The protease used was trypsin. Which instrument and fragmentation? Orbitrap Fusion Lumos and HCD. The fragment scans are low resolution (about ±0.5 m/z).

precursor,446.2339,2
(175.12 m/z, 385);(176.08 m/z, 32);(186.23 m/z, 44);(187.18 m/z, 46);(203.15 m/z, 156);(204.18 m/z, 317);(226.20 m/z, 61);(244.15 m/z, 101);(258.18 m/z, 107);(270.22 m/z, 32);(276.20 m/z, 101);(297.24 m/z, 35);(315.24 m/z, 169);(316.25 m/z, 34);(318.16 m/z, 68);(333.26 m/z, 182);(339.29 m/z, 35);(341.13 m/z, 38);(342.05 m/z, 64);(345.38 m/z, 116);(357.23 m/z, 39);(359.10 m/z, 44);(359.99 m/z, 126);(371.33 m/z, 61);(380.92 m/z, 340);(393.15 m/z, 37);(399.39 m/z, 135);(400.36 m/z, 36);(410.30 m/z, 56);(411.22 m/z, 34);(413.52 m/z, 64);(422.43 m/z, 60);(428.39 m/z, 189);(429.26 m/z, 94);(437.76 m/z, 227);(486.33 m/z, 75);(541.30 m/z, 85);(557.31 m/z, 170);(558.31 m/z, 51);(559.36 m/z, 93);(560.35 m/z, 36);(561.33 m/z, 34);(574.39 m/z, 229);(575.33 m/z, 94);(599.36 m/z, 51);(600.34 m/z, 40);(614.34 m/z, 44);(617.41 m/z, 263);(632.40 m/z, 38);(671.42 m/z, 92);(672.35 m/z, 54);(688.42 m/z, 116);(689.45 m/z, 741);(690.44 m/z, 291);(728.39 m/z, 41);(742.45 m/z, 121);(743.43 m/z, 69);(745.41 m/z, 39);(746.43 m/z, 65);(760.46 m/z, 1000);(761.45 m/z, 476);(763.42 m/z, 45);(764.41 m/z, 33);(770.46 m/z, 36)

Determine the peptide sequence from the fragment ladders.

Precursor: m/z 446.2339; charge: 2+; neutral mass: 890.453 Da.

y ladder, starting at 19.018 for water plus a proton, read from the C-terminus:
y2 204.18: +185.16 = perhaps A + N, or G + K/Q (order unknown)
y3 333.26: +129.08 = E
y5 574.39: +241.13 = perhaps K/Q + L/I (order unknown)
y6 689.45: +115.06 = D
y7 760.46: +71.01 = A
Last y ion to MH+: 131.00 = M

b-ion ladder, read starting at the N-terminus, from a single proton (1.007):
b2 203.15: +202.14 = perhaps A + M, or C + V, or D + S, or T + T (order unknown)
b3 318.16: +115.01 = D
b5 559.36: +241.20 = perhaps K/Q + L/I (order unknown)
b6 688.42: +129.06 = E
b7 745.41: +56.99 = G
What remains between the final b ion and the whole peptide (MH+, less water)? 128.04 = K/Q

Together the steps give MAD{241.20}EG(K/Q), with each open stretch written as its mass.

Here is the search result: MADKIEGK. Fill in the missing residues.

The gap of 241.20 is KI, calculated 241.179.
The peptide's calculated mass is 890.453 Da.

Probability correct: 0.99
Matched peaks: 175.12 a2, 186.23 y2-H2O, 187.18 y2-NH3, 203.15 b2, 204.18 y2, 315.24 y3-H2O, 318.16 b3, 333.26 y3, 345.38 y6^2+, 380.92 y7^2+, 428.39 y4-H2O or b4-H2O, 541.30 b5-H2O, 559.36 b5, 560.35 b5 isotope, 574.39 y5, 575.33 y5 isotope, 671.42 b6-NH3 or y6-H2O, 688.42 b6, 689.45 y6, 690.44 y6 isotope, 728.39 b7-NH3, 742.45 y7-H2O, 745.41 b7, 760.46 y7, 761.45 y7 isotope